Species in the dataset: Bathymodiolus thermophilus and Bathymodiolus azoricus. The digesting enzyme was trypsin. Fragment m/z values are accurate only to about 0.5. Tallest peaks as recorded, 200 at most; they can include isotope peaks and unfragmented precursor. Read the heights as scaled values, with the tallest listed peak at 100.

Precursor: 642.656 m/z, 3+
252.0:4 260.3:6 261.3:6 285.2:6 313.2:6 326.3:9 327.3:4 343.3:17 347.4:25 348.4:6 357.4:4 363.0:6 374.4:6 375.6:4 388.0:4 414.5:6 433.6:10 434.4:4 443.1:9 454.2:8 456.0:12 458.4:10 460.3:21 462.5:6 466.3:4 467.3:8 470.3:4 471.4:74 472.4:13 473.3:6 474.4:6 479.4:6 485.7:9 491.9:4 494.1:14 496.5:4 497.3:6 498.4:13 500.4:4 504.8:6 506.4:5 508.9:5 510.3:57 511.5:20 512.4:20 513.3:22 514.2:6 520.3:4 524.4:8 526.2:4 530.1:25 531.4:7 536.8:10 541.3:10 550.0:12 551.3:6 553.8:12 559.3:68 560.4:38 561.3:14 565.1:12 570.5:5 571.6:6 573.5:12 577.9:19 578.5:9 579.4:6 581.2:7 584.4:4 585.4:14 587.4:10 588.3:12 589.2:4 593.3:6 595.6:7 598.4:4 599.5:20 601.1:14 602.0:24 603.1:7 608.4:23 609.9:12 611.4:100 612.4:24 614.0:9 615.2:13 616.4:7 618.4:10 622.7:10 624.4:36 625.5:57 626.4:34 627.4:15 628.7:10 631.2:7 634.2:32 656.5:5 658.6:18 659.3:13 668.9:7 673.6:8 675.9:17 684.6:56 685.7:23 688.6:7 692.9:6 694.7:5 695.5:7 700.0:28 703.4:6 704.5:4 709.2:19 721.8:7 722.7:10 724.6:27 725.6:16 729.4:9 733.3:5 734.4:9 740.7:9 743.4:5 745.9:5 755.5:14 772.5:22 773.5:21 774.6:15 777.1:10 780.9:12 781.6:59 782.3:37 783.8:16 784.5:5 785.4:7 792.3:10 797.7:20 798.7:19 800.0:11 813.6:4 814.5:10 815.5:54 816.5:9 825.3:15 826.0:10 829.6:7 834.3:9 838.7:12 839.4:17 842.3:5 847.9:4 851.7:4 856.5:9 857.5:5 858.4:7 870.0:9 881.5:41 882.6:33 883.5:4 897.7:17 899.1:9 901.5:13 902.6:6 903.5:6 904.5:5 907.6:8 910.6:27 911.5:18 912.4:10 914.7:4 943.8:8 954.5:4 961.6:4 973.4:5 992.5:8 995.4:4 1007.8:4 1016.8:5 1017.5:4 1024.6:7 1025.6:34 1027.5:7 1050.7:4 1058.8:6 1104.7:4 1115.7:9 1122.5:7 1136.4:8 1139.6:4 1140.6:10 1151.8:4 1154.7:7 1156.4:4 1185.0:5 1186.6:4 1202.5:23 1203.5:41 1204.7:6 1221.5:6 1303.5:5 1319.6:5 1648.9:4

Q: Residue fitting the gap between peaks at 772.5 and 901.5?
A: Difference 129.0, in line with glutamate (E) (residue mass 129.0).

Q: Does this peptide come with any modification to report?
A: The answer is no.

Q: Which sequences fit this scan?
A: {"MTNLVGGVEDEGITYSIK": "near certain"}

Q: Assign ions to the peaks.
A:
260.3	y2
347.4	y3
456.0	y8^2
460.3	b4
510.3	y4
511.5	y4 M+1
513.3	y9^2
559.3	b5
573.5	b11^2
577.9	y10^2
598.4	b6-18
602.0	b12^2
611.4	y5
612.4	y5 M+1
658.6	b13^2
684.6	y13^2
700.0	b14-18^2
724.6	y6
725.6	y6 M+1
755.5	b8-17
772.5	b8
781.6	y7
881.5	b17-18^2
901.5	b9
902.6	b9 M+1
910.6	y8
911.5	y8 M+1
1025.6	y9
1154.7	y10
1202.5	b12

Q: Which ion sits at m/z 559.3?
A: m/z 559.3 is assigned as b5, that is, the first 5 residues (MTNLV), charge 1+.